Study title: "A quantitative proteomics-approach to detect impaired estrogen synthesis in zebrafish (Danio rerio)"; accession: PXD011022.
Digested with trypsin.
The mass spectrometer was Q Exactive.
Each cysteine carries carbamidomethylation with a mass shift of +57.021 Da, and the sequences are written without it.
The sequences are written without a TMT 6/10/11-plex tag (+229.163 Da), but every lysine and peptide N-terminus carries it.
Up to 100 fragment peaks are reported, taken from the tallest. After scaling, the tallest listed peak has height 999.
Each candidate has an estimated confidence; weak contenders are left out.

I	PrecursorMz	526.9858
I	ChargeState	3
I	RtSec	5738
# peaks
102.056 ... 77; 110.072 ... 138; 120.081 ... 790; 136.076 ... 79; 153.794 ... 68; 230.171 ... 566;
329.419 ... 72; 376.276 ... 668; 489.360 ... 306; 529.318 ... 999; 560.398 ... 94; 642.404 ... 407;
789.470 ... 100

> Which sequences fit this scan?
1) ALDLFTEAIK [99%]

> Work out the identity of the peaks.
Imm-E at 102.056 | Imm-F at 120.081 | cleaved tag at 230.171 | y_1 at 376.276 | y_2 at 489.360 | b_3 at 529.318 | y_3 at 560.398 | b_4 at 642.404 | b_5 at 789.470

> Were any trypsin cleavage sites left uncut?
There are none.

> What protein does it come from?
Hsc70-interacting protein (st13, Q6NX98), residues 136 to 145.

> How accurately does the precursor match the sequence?
The calculated value is m/z 526.9884, and the resulting error is -5.0 ppm.